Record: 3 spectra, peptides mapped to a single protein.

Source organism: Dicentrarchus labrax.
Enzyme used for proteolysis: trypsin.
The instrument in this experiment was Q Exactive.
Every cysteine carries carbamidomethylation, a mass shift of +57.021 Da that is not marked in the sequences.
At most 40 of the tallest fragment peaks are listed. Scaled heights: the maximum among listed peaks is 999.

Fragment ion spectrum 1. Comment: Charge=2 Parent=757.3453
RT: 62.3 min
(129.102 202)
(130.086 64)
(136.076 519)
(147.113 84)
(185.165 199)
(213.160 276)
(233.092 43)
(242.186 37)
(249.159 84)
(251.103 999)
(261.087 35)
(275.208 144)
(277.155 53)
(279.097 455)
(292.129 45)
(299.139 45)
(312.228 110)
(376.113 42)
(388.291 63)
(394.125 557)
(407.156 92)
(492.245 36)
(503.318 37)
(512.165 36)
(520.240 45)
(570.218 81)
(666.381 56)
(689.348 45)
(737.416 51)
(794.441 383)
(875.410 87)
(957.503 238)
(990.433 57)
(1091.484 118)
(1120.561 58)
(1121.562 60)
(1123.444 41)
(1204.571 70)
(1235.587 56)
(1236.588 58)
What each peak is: 147.113: y(1) +K, 275.208: y(2) +K, 388.291: y(3) +I, 503.318: y(4) +D, 666.381: y(5) +Y, 737.416: y(6) +A, 794.441: y(7) +G, 957.503: y(8) +Y, 1120.561: y(9) +Y, 1235.587: y(10) +D, 279.097: b(2) +DY, 394.125: b(3) +D, 129.102: y(1)-H2O, 130.086: y(1)-NH3, 261.087: b(2)-H2O, 376.113: b(3)-H2O, 251.103: a(2), 242.186: IK internal, 292.129: YGA internal, 407.156: GAYD internal, 136.076: immonium Y, 1121.562: y(9) M+1, 1236.588: y(10) M+1
Interpretation: DYDYYGAYDIKK
Assignment confidence: firm

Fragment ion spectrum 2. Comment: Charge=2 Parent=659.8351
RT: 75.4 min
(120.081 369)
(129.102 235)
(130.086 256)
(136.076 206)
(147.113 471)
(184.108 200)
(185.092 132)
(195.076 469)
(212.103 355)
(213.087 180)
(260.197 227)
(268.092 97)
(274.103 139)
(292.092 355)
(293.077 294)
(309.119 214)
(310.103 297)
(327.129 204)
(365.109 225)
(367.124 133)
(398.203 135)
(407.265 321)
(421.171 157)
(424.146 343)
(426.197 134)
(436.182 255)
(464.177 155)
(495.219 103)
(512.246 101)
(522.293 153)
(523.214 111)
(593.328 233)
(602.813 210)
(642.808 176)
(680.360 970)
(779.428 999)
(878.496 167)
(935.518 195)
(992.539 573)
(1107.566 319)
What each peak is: 147.113: y(1) +K, 260.197: y(2) +I, 407.265: y(3) +F, 522.293: y(4) +D, 593.328: y(5) +A, 680.360: y(6) +S, 779.428: y(7) +V, 878.496: y(8) +V, 935.518: y(9) +G, 992.539: y(10) +G, 1107.566: y(11) +D, 602.813: y(12) 2+ +P, 212.103: b(2) +NP, 327.129: b(3) +D, 129.102: y(1)-H2O, 130.086: y(1)-NH3, 195.076: b(2)-NH3, 309.119: b(3)-H2O, 310.103: b(3)-NH3, 367.124: b(4)-NH3, 424.146: b(5)-NH3, 523.214: b(6)-NH3, 184.108: a(2), 185.092: PD-CO internal, 213.087: PD internal, 274.103: SAD internal, 421.171: SADF internal, 426.197: PDGGV internal, 120.081: immonium F
Interpretation: NPDGGVVSADFIK
Assignment confidence: firm

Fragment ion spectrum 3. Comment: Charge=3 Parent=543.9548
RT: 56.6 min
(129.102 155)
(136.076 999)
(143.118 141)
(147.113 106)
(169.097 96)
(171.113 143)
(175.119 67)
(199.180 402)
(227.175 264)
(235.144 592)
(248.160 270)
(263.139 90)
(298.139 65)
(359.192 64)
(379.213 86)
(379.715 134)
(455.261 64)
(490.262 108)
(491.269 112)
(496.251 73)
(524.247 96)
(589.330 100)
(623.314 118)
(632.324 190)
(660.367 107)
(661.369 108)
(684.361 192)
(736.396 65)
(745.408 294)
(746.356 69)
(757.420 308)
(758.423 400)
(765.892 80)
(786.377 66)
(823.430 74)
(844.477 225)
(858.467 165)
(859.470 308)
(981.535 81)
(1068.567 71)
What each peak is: 147.113: y(1) +K, 248.160: y(2) +T, 632.324: y(6), 745.408: y(7) +L, 844.477: y(8) +V, 981.535: y(9) +H, 491.269: y(9) 2+, 1068.567: y(10) +S, 684.361: y(13) 2+ +GIE, 765.892: y(14) 2+ +Y, 263.139: b(2) +VY, 786.377: b(7), 129.102: y(1)-H2O, 359.192: y(3)-H2O, 235.144: a(2), 143.118: GI-CO internal, 169.097: PA internal, 171.113: GI internal, 298.139: PAE internal, 136.076: immonium Y
Interpretation: VYGIESHVLSPAETK
Assignment confidence: firm
Looks chimeric with: LITPAVVSER, 2+, precursor 542.82. Ions: 175.119: y(1), 227.175: b(2), 490.262: y(4), 589.330: y(5), 660.367: y(6), 757.420: y(7), 858.467: y(8)

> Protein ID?
Sarcosine dehydrogenase, mitochondrial (sardh, A0A8C4NZ72).

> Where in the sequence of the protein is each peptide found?
VYGIESHVLSPAETK (171-185), DYDYYGAYDIKK (518-529), NPDGGVVSADFIK (869-881).

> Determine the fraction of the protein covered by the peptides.
Of the 916 residues in the protein, the peptides cover 40, or 4%.